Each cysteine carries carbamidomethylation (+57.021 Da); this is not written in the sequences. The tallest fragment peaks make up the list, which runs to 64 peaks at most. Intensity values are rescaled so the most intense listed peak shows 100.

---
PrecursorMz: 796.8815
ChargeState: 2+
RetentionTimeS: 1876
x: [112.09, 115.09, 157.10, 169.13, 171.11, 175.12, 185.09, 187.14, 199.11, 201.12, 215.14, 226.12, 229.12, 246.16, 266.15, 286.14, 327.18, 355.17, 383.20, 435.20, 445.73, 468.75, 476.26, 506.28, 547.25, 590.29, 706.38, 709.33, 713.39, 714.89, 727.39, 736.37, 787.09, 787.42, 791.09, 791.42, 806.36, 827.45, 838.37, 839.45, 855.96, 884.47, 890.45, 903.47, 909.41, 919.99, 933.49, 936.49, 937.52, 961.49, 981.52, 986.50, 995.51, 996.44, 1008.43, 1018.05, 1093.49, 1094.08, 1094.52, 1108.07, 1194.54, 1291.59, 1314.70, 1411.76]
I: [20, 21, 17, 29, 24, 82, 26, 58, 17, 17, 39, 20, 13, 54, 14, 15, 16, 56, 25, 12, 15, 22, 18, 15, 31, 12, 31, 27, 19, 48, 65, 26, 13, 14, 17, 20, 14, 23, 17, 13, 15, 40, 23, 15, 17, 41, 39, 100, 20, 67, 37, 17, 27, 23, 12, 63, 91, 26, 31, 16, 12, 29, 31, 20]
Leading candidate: TLSPTPSAEGYQDAR (prob. 99%)
Mods: none
Chemical formula: C67H105N19O26
Theoretical neutral mass: 1591.7478 Da
Precursor error: +0.4 ppm
Intensity explained: 28%
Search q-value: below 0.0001
Protein match: Actin binding LIM protein 1 (ABLIM1, A0ABI7WTD5)
Position in protein: 445-459
Protein's organism: Felis catus
Precursor neutral mass: 1591.748 Da
Assignments:
mz,ion
112.09,imm(R-NH3)
175.12,y1
187.14,a2
215.14,b2
246.16,y2
286.14,SPT internal
547.25,y10 2+
709.33,y6
838.37,y7
909.41,y8
996.44,y9
1093.49,y10
1194.54,y11
1291.59,y12

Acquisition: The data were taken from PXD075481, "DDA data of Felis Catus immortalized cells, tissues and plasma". The sample was taken from Felis catus. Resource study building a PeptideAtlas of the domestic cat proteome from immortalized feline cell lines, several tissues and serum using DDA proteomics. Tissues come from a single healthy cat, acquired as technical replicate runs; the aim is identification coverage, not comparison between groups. Experimental condition: material: brain tissue; health: healthy. The proteins had been digested by trypsin. Tandem mass spectra were obtained on Q Exactive HF by means of HCD fragmentation.